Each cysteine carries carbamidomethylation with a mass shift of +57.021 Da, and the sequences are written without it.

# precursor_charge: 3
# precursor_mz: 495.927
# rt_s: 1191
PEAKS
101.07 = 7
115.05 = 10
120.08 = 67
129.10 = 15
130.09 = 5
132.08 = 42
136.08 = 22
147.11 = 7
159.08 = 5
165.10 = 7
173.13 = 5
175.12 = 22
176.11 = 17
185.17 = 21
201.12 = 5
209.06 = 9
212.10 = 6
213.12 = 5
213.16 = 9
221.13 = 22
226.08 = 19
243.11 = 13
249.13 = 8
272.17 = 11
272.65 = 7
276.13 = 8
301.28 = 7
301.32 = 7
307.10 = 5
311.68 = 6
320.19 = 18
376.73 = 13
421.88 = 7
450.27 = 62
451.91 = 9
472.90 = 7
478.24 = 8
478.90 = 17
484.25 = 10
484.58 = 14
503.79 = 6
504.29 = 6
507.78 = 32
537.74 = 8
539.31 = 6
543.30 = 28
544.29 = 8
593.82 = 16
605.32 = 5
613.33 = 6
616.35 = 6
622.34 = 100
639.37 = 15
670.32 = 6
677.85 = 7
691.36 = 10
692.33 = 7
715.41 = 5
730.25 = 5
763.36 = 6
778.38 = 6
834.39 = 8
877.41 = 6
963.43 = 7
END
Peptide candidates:
* NQGTADFLPNRPR (0.99)
PTMs: none; Calculated mass: 1484.7484 Da; Backbone bonds with an ion: 9 of 12; Precursor neutral mass: 1484.759 Da; Stretches of unproven order: N1-Q2, P9-R11
Matched peaks:
622.34: y11++
120.08: imm. F
450.27: y7++
507.78: y8++
543.30: y9++
175.12: y1+
226.08: b2-NH3+
320.19: y5++
593.82: y10++
639.37: y5+
243.11: b2+
376.73: y6++
272.17: y2+
101.07: imm. Q
677.85: y12-NH3++
613.33: y11-H2O++
311.68: y5-NH3++
212.10: internal-PN
159.08: internal-GT

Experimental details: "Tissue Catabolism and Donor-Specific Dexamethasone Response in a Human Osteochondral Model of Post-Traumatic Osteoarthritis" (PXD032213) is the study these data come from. The sample analysed here came from Homo sapiens. Sample details: material: explant culture medium; clinical group: normal (Collins grade 0-1); treatment: mechanical injury + TNF-alpha/IL-6/sIL-6R; dose: 60% strain impact; 25 ng/mL TNF-alpha + 50 ng/mL IL-6 + 250 ng/mL sIL-6R; time: pooled medium days 3-21; medium: low-glucose phenol red-free DMEM. Digestion: trypsin. Note that the data were acquired on Q Exactive HF-X with HCD fragmentation.